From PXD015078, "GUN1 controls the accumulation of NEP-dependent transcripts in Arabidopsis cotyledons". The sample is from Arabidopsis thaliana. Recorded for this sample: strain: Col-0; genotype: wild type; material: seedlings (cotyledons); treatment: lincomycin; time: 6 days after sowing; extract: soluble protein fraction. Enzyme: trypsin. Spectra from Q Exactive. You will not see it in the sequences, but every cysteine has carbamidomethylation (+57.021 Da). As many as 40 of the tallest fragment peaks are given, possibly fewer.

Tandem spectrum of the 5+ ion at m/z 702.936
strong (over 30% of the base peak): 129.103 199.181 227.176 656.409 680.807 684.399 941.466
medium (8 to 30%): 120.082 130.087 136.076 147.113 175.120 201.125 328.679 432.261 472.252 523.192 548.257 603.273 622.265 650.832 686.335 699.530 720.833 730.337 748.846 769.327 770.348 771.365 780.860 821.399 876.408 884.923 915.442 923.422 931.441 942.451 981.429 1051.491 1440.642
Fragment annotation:
  120.082 F immonium
  175.120 y1
  328.679 y6^2
  432.261 y4
  523.192 b4
  603.273 b11-17^2
  622.265 b5
  680.807 y12^2
  699.530 precursor-17^5
  730.337 y13^2
  748.846 b13^2
  769.327 b6
  771.365 y7
  780.860 y14^2
  821.399 y15-18^2
  942.451 y17-18^2
  981.429 b26^3
Best candidate: [+27.9949]-NENHVFPDAIGHHIQNVTVHEGEHDSHGSIR (0.35) / something unlisted (0.65)